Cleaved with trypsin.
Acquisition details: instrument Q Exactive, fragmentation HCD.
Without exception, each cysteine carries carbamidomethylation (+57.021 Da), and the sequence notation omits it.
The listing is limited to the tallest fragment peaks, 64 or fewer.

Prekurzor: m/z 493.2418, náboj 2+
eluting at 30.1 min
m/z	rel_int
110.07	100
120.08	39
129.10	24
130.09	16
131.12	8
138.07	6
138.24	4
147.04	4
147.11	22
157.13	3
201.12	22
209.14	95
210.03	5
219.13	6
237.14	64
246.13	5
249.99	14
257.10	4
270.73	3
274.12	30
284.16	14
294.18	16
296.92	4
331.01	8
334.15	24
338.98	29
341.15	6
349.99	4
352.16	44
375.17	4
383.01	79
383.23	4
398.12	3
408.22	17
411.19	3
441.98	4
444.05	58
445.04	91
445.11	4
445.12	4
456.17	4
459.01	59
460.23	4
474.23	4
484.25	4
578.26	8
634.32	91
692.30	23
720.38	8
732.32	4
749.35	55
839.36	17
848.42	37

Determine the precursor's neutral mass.
The value is 984.469 Da, the product of (m/z − 1.00728) and 2.

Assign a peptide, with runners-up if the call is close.
HVDPENFK [99%]

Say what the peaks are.
| m/z | ion |
|---|---|
| 110.07 | H immonium |
| 120.08 | F immonium |
| 129.10 | y1-H2O |
| 130.09 | y1-NH3 |
| 147.11 | y1 |
| 209.14 | a2 |
| 237.14 | b2 |
| 294.18 | y2 |
| 334.15 | b3-H2O |
| 341.15 | int(PEN) |
| 352.16 | b3 |
| 375.17 | y6²⁺ |
| 408.22 | y3 |
| 411.19 | b7-H2O²⁺ |
| 456.17 | int(DPEN) |
| 578.26 | b5 |
| 634.32 | y5 |
| 692.30 | b6 |
| 732.32 | y6-NH3 |
| 749.35 | y6 |
| 839.36 | b7 |
| 848.42 | y7 |

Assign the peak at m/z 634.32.
At m/z 634.32 the ion is y5, which denotes the last 5 residues (PENFK), charge 1+.

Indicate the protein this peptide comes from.
Hemoglobin subunit gamma-2 (HBG2, P69892), residues 98 to 105; it is shared, with other genes numbering 3.